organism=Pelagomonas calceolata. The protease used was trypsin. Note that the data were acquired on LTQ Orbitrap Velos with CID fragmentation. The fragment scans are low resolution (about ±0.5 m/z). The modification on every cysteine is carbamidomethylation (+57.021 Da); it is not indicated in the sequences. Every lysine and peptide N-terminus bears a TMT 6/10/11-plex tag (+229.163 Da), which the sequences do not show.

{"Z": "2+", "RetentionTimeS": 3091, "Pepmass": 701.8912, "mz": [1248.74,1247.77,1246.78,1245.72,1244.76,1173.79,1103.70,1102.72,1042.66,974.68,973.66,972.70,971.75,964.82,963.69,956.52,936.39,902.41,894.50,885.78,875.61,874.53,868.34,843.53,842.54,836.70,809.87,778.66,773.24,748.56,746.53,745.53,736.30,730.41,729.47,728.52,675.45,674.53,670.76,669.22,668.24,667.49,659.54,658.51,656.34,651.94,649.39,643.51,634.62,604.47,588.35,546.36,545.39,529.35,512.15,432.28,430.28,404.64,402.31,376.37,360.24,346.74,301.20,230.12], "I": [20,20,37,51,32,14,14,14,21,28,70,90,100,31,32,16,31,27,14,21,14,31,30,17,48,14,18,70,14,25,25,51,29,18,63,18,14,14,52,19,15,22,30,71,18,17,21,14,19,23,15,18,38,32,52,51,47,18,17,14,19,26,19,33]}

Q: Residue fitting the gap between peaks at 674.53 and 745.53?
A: The spacing of 71.00 matches alanine (A), whose residue mass is 71.04.

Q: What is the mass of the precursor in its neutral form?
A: With 1.00728 as the proton mass, (m/z − 1.00728) × 2 = 1401.768 Da.

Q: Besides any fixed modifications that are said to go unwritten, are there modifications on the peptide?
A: None.

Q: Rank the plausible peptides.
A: AEVEALEASVR (99%)

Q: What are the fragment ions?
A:
658.51 b4
729.47 b5
745.53 y7
432.28 y4
842.54 b6
430.28 b2
529.35 b3
874.53 y8
659.54 b4 13C
746.53 y7 13C
1042.66 b8
301.20 b1
730.41 b5 13C
843.53 b6 13C
402.31 a2
1102.72 y10
674.53 y6
875.61 y8 13C

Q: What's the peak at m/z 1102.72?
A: The signal at m/z 1102.72 is annotated y10: the last 10 residues (EVEALEASVR), charge 1+.

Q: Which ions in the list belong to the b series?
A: b1, b2, b3, b4, b5, b6 and b8.

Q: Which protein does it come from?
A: CCR4-NOT transcription complex subunit 3 (PECAL_2P18820, A0A8J2SF95), residues 185 to 195.